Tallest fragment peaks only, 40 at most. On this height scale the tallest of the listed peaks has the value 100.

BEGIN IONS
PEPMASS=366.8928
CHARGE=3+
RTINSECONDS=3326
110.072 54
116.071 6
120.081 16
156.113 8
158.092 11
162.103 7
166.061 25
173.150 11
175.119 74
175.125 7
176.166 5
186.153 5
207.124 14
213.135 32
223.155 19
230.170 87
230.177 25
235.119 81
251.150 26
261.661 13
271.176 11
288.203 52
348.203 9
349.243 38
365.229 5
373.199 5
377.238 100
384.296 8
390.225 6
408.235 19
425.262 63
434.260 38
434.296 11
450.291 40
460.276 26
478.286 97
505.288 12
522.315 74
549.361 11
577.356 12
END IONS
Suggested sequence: [TMT6plex]-FTVPHLR [0.99]
Monoisotopic mass: 1097.6549 Da; Matched intensity: 85%; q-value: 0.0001; Neutral mass: 1097.657 Da; Residues whose order the peaks leave open: none
Interpreted peaks:
110.072: H immonium
120.081: F immonium
158.092: y1-NH3+
175.119: y1+
207.124: internal PH-CO
213.135: y3++
223.155: internal HL-CO
230.170: intact tag
235.119: internal PH
251.150: internal HL
261.661: y4++
271.176: y2-NH3+
288.203: y2+
348.203: internal PHL
349.243: a1+
377.238: b1+
408.235: y3-NH3+
425.262: y3+
450.291: a2+
460.276: b2-H2O+
478.286: b2+
505.288: y4-NH3+
522.315: y4+
549.361: a3+
577.356: b3+

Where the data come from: Sample source (organism): Homo sapiens. Experimental condition: run type: fraction series; material: cells; fraction: 8. Protease: trypsin. Fragmentation was carried out by HCD, with Q Exactive HF as the instrument.